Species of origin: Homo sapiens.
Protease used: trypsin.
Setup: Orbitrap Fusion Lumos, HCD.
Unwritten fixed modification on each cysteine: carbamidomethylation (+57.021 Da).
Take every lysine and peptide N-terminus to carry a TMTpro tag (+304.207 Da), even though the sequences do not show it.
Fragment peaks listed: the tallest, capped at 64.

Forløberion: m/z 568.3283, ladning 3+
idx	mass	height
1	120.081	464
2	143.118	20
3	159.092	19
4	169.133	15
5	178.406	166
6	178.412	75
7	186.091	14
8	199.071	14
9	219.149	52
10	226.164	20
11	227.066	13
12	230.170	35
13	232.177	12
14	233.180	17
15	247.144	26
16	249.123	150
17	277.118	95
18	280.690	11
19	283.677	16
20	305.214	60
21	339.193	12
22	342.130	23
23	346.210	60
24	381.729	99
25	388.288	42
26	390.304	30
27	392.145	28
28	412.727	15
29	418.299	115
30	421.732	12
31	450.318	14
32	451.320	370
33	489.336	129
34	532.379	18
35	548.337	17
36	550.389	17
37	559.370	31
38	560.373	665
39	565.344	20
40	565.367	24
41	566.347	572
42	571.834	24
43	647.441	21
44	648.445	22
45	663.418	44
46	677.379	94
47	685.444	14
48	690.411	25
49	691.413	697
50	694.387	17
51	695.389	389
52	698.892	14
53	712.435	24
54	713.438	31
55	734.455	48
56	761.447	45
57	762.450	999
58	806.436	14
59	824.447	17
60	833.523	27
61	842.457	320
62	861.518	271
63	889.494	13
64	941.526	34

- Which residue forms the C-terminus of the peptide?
  That is lysine (K).

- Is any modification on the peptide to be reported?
  Negative.

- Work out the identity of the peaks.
  451.320 -> y1 +K, 226.164 -> y1²⁺, 566.347 -> y2 +D, 283.677 -> y2²⁺, 695.389 -> y3 +E, 842.457 -> y4 +F, 421.732 -> y4²⁺, 941.526 -> y5 +V, 418.299 -> b1 +L, 489.336 -> b2 +A, 560.373 -> b3 +A, 691.413 -> b4 +M, 762.450 -> b5 +A, 861.518 -> b6 +V, 548.337 -> y2-H2O, 677.379 -> y3-H2O, 339.193 -> y3-H2O²⁺, 824.447 -> y4-H2O, 412.727 -> y4-H2O²⁺, 390.304 -> a1, 532.379 -> a3, 663.418 -> a4, 734.455 -> a5, 833.523 -> a6, 219.149 -> VF-CO internal, 247.144 -> VF internal, 249.123 -> FE-CO internal, 277.118 -> FE internal, 392.145 -> FED internal, 120.081 -> imm F, 305.214 -> intact tag

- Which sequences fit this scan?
  1) LAAMAVFEDK (confident, 99%)